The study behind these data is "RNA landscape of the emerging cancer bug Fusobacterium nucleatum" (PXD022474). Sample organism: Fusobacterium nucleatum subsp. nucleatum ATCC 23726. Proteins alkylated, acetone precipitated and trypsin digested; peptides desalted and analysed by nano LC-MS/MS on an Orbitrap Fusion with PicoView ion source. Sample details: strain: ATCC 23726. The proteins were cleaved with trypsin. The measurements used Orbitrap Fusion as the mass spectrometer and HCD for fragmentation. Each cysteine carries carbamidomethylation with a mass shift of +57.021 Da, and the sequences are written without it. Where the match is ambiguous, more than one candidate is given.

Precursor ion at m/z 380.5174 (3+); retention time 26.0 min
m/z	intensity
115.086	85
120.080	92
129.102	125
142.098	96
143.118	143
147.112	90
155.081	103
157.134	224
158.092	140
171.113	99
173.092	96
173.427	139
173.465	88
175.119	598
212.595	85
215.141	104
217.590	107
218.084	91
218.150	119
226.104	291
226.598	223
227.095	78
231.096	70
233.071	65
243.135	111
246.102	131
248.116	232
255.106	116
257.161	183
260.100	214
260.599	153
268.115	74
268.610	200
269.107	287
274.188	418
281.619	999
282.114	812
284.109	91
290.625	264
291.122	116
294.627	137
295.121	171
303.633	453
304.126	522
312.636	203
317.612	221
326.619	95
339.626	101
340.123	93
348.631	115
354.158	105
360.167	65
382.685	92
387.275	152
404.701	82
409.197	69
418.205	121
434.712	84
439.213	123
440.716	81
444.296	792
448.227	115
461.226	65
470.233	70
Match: EAAGITDGLVR and a calcium ion in place of two protons (+37.947 Da), position not fixed by the fragments (confidence 90%)
Species: Fusobacterium nucleatum
Fragment ions:
y1-NH3	158.092
a2	173.092
y1	175.119
y2-NH3	257.161
y2	274.188
y5-NH3++	290.625
y3	387.275
y8++	434.712
y4	444.296
y9-H2O++	461.226
y9++	470.233